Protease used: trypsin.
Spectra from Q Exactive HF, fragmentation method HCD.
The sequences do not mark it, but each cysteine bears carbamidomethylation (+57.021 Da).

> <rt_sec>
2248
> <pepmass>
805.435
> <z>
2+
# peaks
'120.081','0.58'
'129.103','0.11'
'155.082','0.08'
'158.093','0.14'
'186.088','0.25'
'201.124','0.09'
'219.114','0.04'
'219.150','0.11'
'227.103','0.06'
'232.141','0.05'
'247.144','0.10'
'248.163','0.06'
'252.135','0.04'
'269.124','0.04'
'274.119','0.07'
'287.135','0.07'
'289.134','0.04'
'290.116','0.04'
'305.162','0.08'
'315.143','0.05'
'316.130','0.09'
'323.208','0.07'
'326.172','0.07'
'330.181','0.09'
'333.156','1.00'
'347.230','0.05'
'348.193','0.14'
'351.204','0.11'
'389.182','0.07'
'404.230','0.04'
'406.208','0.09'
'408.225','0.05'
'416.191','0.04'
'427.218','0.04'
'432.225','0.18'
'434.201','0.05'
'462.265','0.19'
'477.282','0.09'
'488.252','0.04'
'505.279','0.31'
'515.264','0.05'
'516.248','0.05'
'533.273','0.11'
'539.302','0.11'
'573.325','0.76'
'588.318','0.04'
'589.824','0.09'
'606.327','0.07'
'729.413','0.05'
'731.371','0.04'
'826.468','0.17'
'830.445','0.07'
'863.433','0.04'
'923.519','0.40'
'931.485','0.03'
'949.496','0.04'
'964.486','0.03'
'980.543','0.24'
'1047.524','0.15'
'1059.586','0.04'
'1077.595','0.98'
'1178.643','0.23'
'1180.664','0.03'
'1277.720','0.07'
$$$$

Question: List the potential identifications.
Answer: NAFVTPGPPGVPEVTK - secure

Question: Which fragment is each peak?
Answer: 120.081 imm(F), 129.103 y1-H2O, 155.082 int. PG, 158.093 a2, 186.088 b2, 201.124 int. VT, 219.114 int. AF, 219.150 int. FV-CO, 227.103 int. PE, 247.144 int. FV, 248.163 y2, 252.135 int. PGP, 305.162 a3, 315.143 b3-H2O, 316.130 b3-NH3, 326.172 int. VPE, 330.181 int. FVT-H2O, 333.156 b3, 347.230 y3, 348.193 int. FVT, 351.204 int. PPGV, 404.230 a4, 406.208 int. PGPPG, 427.218 int. PEVT, 432.225 b4, 462.265 y9^2, 505.279 a5, 515.264 b5-H2O, 516.248 b5-NH3, 533.273 b5, 539.302 y11^2, 573.325 y5, 589.824 y12^2, 729.413 y7, 826.468 y8, 923.519 y9, 980.543 y10, 1059.586 y11-H2O, 1077.595 y11, 1178.643 y12, 1277.720 y13

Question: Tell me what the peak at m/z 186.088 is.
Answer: m/z 186.088: b2, the first 2 residues (NA), charge 1+.

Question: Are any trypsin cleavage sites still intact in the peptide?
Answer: None.

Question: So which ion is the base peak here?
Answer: Identity of m/z 333.156: b3 - the first 3 residues (NAF), charge 1+.